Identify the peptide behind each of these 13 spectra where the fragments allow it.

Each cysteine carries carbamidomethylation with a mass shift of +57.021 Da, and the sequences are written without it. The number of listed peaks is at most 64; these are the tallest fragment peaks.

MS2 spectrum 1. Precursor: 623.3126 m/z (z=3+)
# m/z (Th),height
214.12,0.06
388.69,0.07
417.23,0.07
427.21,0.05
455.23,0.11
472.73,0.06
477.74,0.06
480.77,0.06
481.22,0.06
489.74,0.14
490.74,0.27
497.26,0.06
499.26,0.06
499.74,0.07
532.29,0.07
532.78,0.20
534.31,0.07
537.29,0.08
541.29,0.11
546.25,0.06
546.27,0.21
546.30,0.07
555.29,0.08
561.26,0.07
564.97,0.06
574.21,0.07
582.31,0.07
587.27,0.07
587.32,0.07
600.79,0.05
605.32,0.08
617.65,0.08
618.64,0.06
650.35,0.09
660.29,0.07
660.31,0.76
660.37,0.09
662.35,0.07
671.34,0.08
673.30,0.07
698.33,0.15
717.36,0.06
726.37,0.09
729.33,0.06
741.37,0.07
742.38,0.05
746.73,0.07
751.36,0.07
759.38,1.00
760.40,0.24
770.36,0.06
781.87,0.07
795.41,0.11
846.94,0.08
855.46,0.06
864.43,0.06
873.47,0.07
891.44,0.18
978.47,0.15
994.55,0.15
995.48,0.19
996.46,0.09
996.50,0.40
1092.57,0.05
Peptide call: SATTHSPLNSLVNENQR
Estimated confidence: probable
Monoisotopic mass: 1866.9184 Da | Neutral mass: 1866.916 Da
Interpreted peaks: 417.23 -> y3; 455.23 -> b9++; 489.74 -> b10-H2O++; 546.27 -> y4; 546.30 -> b11-H2O++; 555.29 -> b11++; 617.65 -> prec-NH3+++; 660.31 -> y5; 717.36 -> b14-H2O++; 726.37 -> b14++; 741.37 -> y6-H2O; 759.38 -> y6; 795.41 -> b8; 846.94 -> y15-NH3++; 855.46 -> y15++; 891.44 -> b9-H2O; 978.47 -> b10-H2O; 996.46 -> b10; 1092.57 -> b11-NH3

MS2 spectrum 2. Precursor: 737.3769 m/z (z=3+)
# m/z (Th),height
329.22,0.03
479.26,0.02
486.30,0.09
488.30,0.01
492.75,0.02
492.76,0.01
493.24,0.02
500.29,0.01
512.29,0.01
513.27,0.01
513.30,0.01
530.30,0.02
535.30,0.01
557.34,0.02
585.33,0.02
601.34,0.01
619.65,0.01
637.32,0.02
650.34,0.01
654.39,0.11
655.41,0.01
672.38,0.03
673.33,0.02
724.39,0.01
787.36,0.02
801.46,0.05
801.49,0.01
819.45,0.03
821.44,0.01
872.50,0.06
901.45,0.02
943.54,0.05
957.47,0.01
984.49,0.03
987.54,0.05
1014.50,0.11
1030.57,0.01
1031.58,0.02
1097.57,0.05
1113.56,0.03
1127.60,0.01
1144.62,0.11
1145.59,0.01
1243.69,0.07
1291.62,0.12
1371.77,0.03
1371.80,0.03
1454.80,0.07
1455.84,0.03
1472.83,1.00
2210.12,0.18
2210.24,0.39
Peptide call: AVGQKEGGQELVGGLDCTVHR
Estimated confidence: probable
Monoisotopic mass: 2209.0910 Da | Neutral mass: 2209.109 Da
Interpreted peaks: 492.75 -> b10++; 787.36 -> y6; 957.47 -> y8; 984.49 -> b10; 1014.50 -> y9; 1097.57 -> b11; 1113.56 -> y10; 2210.12 -> prec

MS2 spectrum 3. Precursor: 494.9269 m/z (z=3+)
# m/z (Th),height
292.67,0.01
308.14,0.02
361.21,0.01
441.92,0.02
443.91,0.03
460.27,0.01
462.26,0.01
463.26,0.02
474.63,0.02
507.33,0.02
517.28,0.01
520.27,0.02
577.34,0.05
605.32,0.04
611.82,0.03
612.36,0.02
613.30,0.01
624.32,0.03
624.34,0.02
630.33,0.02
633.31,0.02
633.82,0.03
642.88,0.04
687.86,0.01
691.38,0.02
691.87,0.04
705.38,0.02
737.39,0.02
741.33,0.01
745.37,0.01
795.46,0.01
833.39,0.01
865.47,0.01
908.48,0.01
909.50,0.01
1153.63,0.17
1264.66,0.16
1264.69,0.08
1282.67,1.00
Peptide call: TVEEVFRDFKGR
Estimated confidence: possible
Neutral mass: 1481.759 Da
Interpreted peaks: 463.26 -> y7++; 633.31 -> y10-NH3++; 633.82 -> y10-NH3++ isotope; 908.48 -> y7-NH3; 1153.63 -> y9; 1264.66 -> y10-H2O; 1282.67 -> y10

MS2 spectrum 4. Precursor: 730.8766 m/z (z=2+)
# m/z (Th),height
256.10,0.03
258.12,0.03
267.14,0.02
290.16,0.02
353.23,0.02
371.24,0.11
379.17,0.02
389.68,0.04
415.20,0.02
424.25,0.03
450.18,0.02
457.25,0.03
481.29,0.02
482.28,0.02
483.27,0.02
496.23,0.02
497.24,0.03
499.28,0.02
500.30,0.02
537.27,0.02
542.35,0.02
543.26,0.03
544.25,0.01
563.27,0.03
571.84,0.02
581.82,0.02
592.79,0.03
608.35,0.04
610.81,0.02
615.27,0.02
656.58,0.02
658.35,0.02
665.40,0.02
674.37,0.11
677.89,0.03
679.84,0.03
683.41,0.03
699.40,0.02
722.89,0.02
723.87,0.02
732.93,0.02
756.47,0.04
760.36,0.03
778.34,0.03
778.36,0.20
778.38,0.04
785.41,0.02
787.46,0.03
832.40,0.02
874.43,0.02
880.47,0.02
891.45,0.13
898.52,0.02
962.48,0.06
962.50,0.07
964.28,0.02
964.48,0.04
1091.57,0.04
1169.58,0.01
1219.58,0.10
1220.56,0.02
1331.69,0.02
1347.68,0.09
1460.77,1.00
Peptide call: IKEQAITNLCDR
Estimated confidence: confident
Monoisotopic mass: 1459.7453 Da | Neutral mass: 1459.739 Da
Interpreted peaks: 371.24 -> b3; 389.68 -> y6++; 450.18 -> y3; 499.28 -> b4; 563.27 -> y4; 665.40 -> b6-H2O; 683.41 -> b6; 778.36 -> y6; 874.43 -> y7-NH3; 891.45 -> y7; 962.48 -> y8; 1219.58 -> y10; 1347.68 -> y11

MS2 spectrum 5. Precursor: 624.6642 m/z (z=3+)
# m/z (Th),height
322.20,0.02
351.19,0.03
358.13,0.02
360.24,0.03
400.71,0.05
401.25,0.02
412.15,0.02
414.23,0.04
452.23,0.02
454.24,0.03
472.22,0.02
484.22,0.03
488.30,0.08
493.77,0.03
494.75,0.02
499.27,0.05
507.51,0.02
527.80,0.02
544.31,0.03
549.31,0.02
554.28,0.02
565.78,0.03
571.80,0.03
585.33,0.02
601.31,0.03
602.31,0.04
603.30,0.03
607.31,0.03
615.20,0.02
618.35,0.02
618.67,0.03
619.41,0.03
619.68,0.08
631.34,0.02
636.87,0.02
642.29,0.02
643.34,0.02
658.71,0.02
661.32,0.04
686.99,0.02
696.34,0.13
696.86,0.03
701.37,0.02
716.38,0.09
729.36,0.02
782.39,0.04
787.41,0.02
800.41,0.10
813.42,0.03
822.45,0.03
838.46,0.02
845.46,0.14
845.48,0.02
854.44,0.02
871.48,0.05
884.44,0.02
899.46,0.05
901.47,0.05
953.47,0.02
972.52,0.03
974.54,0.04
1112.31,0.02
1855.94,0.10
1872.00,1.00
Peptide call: EVSREQAVKDLEEIAR
Estimated confidence: probable
Monoisotopic mass: 1870.9749 Da | Neutral mass: 1870.971 Da
Interpreted peaks: 400.71 -> b7++; 488.30 -> y4; 527.80 -> y9-H2O++; 571.80 -> b10++; 601.31 -> b5; 618.67 -> prec-H2O+++; 701.37 -> a6; 729.36 -> b6; 782.39 -> b7-H2O; 800.41 -> b7; 822.45 -> y14++; 845.46 -> y7; 871.48 -> a8; 899.46 -> b8; 1872.00 -> prec

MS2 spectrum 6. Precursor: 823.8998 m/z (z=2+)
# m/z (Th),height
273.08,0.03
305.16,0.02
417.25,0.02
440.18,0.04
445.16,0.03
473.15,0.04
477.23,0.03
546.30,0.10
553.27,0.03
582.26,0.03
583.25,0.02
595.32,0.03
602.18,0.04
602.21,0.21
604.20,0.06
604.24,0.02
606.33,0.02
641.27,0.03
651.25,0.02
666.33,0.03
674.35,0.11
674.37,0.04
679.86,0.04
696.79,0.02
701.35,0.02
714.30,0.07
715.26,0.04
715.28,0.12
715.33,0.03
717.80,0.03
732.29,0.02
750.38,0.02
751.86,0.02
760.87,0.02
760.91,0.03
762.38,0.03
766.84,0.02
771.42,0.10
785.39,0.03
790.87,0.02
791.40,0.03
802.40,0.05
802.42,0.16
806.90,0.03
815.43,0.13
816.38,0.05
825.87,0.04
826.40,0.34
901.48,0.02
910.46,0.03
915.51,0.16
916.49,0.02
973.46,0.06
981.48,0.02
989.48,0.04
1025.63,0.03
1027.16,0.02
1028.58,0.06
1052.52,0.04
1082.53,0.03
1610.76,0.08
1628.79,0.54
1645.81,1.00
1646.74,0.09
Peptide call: QCSNELLQQELER
Estimated confidence: probable
Monoisotopic mass: 1645.7730 Da | Neutral mass: 1645.785 Da
Interpreted peaks: 417.25 -> y3; 473.15 -> b4-NH3; 546.30 -> y4; 602.18 -> b5-NH3; 674.35 -> y5; 679.86 -> y11++; 714.30 -> b6-H2O; 715.26 -> b6-NH3; 732.29 -> b6; 785.39 -> y6-NH3; 802.40 -> y6; 915.51 -> y7; 973.46 -> b8; 1028.58 -> y8

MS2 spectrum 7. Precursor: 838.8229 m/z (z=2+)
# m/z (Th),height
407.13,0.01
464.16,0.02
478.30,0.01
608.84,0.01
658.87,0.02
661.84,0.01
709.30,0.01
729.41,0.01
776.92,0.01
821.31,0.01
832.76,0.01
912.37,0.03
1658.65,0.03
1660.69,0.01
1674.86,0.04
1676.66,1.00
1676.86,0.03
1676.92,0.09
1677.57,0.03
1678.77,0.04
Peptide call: [+42.0106]-GCFGCCGGGEDFRR
Estimated confidence: possible
Neutral mass: 1675.631 Da
Interpreted peaks: 407.13 -> b3; 464.16 -> b4; 709.30 -> y12++

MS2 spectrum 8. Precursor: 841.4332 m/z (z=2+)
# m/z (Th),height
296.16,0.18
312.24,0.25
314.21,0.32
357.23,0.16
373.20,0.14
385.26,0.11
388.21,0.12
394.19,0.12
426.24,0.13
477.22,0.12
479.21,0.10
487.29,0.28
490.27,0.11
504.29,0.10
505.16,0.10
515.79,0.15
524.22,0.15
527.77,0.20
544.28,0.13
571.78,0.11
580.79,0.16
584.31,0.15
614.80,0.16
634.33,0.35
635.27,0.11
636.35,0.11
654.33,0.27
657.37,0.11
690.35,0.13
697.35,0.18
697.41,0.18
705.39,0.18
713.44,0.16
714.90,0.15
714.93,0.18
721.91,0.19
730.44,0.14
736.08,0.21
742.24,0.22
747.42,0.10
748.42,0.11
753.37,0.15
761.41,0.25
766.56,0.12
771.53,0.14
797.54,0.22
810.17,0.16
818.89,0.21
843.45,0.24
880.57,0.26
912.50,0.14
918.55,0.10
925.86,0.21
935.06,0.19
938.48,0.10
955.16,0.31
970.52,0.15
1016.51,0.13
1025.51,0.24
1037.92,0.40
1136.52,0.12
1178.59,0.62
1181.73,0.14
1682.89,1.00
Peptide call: SGVLFSDQTLFNTPR
Estimated confidence: possible
Neutral mass: 1680.852 Da
Interpreted peaks: 580.79 -> y10-H2O++; 634.33 -> y5; 654.33 -> y11-H2O++; 747.42 -> y6; 1178.59 -> y10

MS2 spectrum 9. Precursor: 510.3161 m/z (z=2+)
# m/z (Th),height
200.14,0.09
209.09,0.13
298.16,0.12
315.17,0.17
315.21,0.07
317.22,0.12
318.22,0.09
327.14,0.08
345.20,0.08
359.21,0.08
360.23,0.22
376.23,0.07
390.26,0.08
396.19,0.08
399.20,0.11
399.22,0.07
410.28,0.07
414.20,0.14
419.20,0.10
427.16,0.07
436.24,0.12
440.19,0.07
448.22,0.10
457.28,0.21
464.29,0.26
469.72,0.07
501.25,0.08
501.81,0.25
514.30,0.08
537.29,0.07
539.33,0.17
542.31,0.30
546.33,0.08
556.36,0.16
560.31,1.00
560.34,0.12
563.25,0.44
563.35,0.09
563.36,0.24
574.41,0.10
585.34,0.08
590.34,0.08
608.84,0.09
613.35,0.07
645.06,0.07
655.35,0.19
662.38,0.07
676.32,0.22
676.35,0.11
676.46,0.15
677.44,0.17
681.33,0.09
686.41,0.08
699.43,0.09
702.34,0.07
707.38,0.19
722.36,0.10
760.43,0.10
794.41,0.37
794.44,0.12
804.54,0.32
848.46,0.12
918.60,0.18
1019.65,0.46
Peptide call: TNKIVFIGK
Estimated confidence: probable
Monoisotopic mass: 1018.6175 Da | Neutral mass: 1018.618 Da
Interpreted peaks: 317.22 -> y3; 457.28 -> b4; 464.29 -> y4; 501.81 -> prec-NH3++; 539.33 -> b5-NH3; 546.33 -> y5-NH3; 556.36 -> b5; 563.36 -> y5; 676.46 -> y6; 804.54 -> y7; 918.60 -> y8

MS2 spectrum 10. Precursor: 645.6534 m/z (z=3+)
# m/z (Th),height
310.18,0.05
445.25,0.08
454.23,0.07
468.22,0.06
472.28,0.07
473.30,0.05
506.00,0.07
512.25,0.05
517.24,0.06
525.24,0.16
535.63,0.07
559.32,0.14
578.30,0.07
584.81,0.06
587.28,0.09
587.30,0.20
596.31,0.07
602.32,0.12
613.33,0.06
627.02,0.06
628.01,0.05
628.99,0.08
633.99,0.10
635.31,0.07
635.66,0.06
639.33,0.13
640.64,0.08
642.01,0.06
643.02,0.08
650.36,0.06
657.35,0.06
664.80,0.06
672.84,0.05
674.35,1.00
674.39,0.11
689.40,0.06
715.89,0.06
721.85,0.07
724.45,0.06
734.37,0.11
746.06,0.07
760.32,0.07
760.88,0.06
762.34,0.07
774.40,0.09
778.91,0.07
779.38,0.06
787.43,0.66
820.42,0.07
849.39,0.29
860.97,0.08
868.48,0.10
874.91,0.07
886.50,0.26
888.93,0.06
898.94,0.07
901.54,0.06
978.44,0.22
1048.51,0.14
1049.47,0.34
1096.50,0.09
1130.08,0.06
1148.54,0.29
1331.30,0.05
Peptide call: VRDESFDEAVLDSPEVK
Estimated confidence: probable
Monoisotopic mass: 1933.9269 Da | Neutral mass: 1933.938 Da
Interpreted peaks: 472.28 -> y4; 525.24 -> b9++; 559.32 -> y5; 587.28 -> b5; 674.35 -> y6; 734.37 -> b6; 787.43 -> y7; 849.39 -> b7; 868.48 -> y8-H2O; 886.50 -> y8; 978.44 -> b8; 1049.47 -> b9; 1148.54 -> b10

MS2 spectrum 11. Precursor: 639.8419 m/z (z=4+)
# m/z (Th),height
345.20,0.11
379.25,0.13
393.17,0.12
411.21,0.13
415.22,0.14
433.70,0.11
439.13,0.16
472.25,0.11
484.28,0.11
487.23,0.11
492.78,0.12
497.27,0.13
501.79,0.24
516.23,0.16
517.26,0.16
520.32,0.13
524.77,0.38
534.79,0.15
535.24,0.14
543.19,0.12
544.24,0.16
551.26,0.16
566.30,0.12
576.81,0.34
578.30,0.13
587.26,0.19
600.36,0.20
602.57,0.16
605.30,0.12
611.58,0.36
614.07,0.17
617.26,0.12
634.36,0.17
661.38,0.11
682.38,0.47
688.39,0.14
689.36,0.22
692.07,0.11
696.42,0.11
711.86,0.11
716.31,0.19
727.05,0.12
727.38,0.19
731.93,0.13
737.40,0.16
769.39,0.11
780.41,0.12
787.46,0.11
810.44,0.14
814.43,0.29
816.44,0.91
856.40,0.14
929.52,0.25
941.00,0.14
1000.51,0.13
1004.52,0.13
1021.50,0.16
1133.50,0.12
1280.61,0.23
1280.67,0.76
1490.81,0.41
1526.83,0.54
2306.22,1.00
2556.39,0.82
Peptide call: IHKVAEASGHYPSLHLESPTQVR
Estimated confidence: probable
Monoisotopic mass: 2555.3245 Da | Neutral mass: 2555.338 Da
Interpreted peaks: 379.25 -> b3; 600.36 -> y5; 611.58 -> y22++++; 661.38 -> b6-NH3; 682.38 -> y12++; 689.36 -> b13++; 737.40 -> b14-NH3++; 814.43 -> b15++; 816.44 -> y7; 929.52 -> y8; 1004.52 -> y18++; 1490.81 -> b14; 1526.83 -> y13; 2306.22 -> y21

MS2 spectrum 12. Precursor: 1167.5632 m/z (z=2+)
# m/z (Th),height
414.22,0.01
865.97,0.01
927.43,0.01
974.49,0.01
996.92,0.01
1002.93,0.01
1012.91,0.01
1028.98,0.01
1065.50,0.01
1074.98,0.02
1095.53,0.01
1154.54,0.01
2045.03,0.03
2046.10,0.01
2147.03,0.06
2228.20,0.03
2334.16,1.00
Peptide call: STTPAFSEEGVLEAEADKPDIK
Estimated confidence: possible
Neutral mass: 2333.112 Da
Interpreted peaks: 974.49 -> y18++; 1028.98 -> b20-H2O++; 2045.03 -> y19

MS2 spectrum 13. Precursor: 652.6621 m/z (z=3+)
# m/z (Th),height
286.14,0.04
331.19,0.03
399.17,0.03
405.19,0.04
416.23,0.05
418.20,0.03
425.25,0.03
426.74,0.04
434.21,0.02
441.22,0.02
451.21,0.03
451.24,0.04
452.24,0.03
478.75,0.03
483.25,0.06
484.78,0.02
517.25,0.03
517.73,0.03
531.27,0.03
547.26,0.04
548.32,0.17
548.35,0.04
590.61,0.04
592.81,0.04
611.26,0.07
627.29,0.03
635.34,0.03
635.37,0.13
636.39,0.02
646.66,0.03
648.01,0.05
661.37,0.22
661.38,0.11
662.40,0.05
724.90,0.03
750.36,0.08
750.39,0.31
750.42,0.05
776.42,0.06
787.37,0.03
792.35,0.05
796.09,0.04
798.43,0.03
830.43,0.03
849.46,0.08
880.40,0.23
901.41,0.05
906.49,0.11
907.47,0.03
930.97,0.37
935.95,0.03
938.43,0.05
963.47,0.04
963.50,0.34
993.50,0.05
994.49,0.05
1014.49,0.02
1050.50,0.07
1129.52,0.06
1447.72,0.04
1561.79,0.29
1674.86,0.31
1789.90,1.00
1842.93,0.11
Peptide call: FNHPDPTAIGGVDSPLYR
Estimated confidence: confident
Monoisotopic mass: 1954.9537 Da | Neutral mass: 1954.964 Da
Interpreted peaks: 399.17 -> b3; 405.19 -> b7++; 416.23 -> y7-H2O++; 517.25 -> b10-NH3++; 548.32 -> y4; 611.26 -> b5; 635.37 -> y5; 646.66 -> prec-H2O+++; 750.39 -> y6; 792.35 -> b7-NH3; 849.46 -> y7; 880.40 -> b8; 906.49 -> y8; 963.50 -> y9; 993.50 -> b9; 1050.50 -> b10

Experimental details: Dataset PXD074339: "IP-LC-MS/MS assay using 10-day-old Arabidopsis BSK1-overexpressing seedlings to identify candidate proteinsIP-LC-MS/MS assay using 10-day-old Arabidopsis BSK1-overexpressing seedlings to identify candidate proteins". The sample was prepared from Arabidopsis thaliana. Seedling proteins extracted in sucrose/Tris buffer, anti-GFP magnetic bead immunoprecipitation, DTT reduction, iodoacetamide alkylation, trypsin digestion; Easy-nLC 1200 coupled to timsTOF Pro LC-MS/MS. Conditions of this sample: material: seedlings; time: 10 days; extract: anti-GFP immunoprecipitation. enzyme=trypsin. The fragmentation method was CID, and the measurements were made on timsTOF Pro.